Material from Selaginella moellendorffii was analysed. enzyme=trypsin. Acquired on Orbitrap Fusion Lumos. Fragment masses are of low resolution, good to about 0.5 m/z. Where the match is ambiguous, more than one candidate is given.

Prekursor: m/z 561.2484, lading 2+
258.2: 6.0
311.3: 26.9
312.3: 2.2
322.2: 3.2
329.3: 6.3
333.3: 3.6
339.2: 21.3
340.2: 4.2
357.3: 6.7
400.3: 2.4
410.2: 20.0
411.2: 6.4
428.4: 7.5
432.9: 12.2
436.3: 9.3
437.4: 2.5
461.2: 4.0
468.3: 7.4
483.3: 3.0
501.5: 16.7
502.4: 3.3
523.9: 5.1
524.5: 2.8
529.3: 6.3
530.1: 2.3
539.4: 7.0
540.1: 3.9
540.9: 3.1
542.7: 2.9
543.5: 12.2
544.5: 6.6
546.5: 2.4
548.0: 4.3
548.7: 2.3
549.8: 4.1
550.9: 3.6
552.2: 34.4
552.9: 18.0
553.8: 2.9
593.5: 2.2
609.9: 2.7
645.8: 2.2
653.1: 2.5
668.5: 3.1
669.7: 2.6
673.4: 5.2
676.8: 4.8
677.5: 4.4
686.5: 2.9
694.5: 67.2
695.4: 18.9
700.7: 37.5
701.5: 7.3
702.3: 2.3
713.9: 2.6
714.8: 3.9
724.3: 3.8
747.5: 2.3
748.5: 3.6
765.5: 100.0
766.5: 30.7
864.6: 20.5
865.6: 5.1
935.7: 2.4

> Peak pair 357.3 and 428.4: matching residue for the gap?
The observed gap, 71.1, agrees with the residue mass of alanine (A), 71.0.

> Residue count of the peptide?
Peptide length = 10 residues.

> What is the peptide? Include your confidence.
EGAVAEENM[Oxidation]R
Chance of being right: 0.99

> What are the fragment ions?
322.2 (y_2), 436.3 (y_3), 694.5 (y_5), 765.5 (y_6), 864.6 (y_7), 432.9 (y_7++), 258.2 (b_3), 357.3 (b_4), 428.4 (b_5), 686.5 (b_7), 747.5 (y_6-H2O), 748.5 (y_6-NH3), 339.2 (b_4-H2O), 410.2 (b_5-H2O), 539.4 (b_6-H2O), 668.5 (b_7-H2O), 329.3 (a_4), 400.3 (a_5), 552.2 (p-H2O++), 411.2 (b_5-H2O iso1), 437.4 (y_3 iso1), 695.4 (y_5 iso1), 766.5 (y_6 iso1), 865.6 (y_7 iso1)

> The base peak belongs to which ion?
The ion at m/z 765.5 is y_6, corresponding to the last 6 residues (AEENMR), charge 1+.